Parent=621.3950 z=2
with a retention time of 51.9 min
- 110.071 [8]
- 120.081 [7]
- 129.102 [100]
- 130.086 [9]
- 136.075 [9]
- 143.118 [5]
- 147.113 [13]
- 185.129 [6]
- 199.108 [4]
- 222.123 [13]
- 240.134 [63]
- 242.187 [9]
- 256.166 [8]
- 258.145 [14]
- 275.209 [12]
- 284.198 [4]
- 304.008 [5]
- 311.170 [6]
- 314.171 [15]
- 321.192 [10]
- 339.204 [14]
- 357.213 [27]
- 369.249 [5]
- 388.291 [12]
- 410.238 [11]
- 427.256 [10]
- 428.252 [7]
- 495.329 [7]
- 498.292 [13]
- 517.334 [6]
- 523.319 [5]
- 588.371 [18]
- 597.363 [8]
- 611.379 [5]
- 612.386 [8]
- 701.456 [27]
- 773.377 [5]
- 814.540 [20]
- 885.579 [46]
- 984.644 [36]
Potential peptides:
* EKVAIIAELKK (confidence 0.99)
Mods: none | Theoretical neutral mass: 1240.7755 Da | Intensity explained: 82% | Bonds covered: 9 of 10 | Source protein: Elongation factor Ts (tsf, A0AAI8QG51) | Position in protein: 213-223 | Taxon: Helicobacter cinaedi | Measured neutral mass: 1240.775 Da
Peak identities:
| m/z | ion |
|---|---|
| 129.102 | y1-18 |
| 130.086 | y1-17 |
| 147.113 | y1 |
| 185.129 | internal AI |
| 240.134 | b2-18 |
| 242.187 | internal LK |
| 258.145 | b2 |
| 275.209 | y2 |
| 284.198 | internal VAI |
| 314.171 | internal IAE |
| 339.204 | b3-18 |
| 357.213 | b3 |
| 369.249 | internal AIIA |
| 388.291 | y3 |
| 410.238 | b4-18 |
| 427.256 | internal IIAE |
| 428.252 | b4 |
| 517.334 | y4 |
| 523.319 | b5-18 |
| 588.371 | y5 |
| 612.386 | parent-18^2 |
| 701.456 | y6 |
| 814.540 | y7 |
| 885.579 | y8 |
| 984.644 | y9 |

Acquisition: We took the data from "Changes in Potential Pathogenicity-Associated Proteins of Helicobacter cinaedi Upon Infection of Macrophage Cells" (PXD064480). Sample organism: Helicobacter cinaedi CCUG 18818 = ATCC BAA-847. Sample details: strain: ATCC BAA-847. The protease here was trypsin. MS used: Q Exactive HF.